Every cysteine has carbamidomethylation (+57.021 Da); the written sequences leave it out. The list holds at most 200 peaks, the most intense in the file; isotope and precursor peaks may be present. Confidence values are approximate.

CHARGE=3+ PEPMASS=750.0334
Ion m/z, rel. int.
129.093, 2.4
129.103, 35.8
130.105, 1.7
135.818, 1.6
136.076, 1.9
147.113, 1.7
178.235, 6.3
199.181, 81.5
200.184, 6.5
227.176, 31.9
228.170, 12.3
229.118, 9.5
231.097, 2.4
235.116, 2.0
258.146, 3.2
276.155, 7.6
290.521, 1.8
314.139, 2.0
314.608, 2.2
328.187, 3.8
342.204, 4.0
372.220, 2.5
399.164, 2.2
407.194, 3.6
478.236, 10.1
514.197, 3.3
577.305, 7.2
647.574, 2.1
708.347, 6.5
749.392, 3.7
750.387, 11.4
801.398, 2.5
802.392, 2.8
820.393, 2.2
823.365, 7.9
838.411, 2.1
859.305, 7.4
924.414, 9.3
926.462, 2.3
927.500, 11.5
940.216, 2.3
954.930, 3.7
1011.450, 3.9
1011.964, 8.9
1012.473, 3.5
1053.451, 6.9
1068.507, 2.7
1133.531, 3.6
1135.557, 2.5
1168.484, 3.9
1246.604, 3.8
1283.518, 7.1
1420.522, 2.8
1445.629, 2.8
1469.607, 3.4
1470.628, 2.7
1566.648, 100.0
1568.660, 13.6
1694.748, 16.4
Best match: IILDVKPWDDETDMVAMEK
Match confidence: high, 99%
Formula: C99H158N22O33S2
Calculated monoisotopic mass: 2247.0803 Da
Matched intensity: 77%
Backbone bonds with an ion: 16 of 18
Protein: Probable elongation factor 1-delta isoform X1 (LOC113496314, A0A7E5VSF0)
Protein positions: 188-206
Species: Trichoplusia ni
Peptide ends: one end was not made by the enzyme
Stretches of unproven order: D4-V5
Marked peaks: 147.113 y1+ | 276.155 y2+ | 407.194 y3+ | 478.236 y4+ | 577.305 y5+ | 708.347 y6+ | 823.365 y7+ | 924.414 y8+ | 1053.451 y9+ | 1168.484 y10+ | 1283.518 y11+ | 1469.607 y12+ | 1566.648 y13+ | 1694.748 y14+ | 954.930 y16++ | 1011.450 y17++ | 227.176 b2+ | 129.103 y1-H2O+ | 258.146 y2-H2O+ | 199.181 a2+ | 228.170 int VK | 229.118 int LD | 231.097 int ET | 328.187 int LDV | 342.204 int ILD | 399.164 int PWD | 514.197 int PWDD | 130.105 y1-H2O+ iso1 | 200.184 a2+ iso1

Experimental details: Organisms in this study: Spodoptera frugiperda and Trichoplusia ni. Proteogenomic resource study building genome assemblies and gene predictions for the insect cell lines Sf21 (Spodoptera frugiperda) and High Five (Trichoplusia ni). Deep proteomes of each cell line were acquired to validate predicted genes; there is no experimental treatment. Conditions of this sample: strain: High Five; material: cells; extract: tryptic peptides, high pH reversed-phase prefractionated; method: MaxQuant Andromeda peak list, HCD FTMS. Digestion enzyme: trypsin. Processing: isotope clusters collapsed and converted to charge 1; other peaks left as measured.